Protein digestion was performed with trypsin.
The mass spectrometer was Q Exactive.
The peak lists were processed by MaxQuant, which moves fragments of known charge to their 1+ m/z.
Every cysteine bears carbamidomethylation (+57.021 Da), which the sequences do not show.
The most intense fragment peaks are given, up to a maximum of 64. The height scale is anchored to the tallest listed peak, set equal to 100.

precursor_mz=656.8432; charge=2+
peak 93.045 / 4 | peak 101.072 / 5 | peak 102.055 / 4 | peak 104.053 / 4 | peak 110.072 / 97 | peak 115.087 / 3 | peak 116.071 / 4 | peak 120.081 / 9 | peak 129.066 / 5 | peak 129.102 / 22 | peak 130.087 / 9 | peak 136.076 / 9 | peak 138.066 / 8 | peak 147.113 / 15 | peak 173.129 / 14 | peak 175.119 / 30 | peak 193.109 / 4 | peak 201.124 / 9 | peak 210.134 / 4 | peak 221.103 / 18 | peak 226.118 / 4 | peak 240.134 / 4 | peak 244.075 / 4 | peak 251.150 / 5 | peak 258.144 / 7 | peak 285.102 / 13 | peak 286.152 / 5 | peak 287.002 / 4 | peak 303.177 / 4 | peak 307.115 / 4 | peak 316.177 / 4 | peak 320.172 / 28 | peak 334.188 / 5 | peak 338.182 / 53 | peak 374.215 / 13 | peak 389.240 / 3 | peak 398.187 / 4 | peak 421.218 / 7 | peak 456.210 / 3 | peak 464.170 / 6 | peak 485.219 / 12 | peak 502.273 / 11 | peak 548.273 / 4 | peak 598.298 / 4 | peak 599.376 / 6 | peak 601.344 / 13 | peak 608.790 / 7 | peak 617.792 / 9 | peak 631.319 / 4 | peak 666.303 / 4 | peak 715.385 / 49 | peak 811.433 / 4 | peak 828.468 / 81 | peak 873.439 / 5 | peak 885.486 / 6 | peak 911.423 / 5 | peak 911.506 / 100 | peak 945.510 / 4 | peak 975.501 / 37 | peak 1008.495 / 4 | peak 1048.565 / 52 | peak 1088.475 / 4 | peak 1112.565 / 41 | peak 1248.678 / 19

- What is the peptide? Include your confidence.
  SLHM(ox)INVQAQR 99%

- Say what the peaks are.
  immonium Q 101.072; immonium M 104.053; immonium H 110.072; a2 173.129; y1 175.119; b2 201.124; int(LH) 251.150; int(HM(ox)) 285.102; y2-NH3 286.152; y2 303.177; b3-H2O 320.172; b3 338.182; y3 374.215; int(LHM(ox)) 398.187; b4-CH4SO 421.218; b4 485.219; y4 502.273; y9-NH3++ 548.273; b5 598.298; y5 601.344; y6 715.385; y7 828.468; y8-CH4SO 911.506; y8 975.501; y9-CH4SO 1048.565; y9 1112.565